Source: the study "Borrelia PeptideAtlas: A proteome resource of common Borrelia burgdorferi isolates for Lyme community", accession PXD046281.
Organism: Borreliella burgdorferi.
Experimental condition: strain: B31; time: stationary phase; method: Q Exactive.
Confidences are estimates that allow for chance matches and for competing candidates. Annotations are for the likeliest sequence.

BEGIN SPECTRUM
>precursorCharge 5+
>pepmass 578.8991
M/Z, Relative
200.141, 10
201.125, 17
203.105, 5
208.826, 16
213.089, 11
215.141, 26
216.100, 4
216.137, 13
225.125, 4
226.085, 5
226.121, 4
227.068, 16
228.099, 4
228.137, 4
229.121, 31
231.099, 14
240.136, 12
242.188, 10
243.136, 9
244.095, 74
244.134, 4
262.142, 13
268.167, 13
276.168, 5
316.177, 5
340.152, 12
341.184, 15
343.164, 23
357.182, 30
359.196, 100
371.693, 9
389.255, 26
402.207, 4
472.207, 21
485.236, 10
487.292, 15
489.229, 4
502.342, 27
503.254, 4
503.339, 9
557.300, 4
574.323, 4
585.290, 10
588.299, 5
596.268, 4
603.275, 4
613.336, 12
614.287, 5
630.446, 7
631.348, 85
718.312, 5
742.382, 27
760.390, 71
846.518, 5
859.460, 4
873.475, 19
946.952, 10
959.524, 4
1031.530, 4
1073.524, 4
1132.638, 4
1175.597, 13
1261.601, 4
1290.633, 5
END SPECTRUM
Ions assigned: -
Shortlist: unassigned
Neutral mass: 2889.459 Da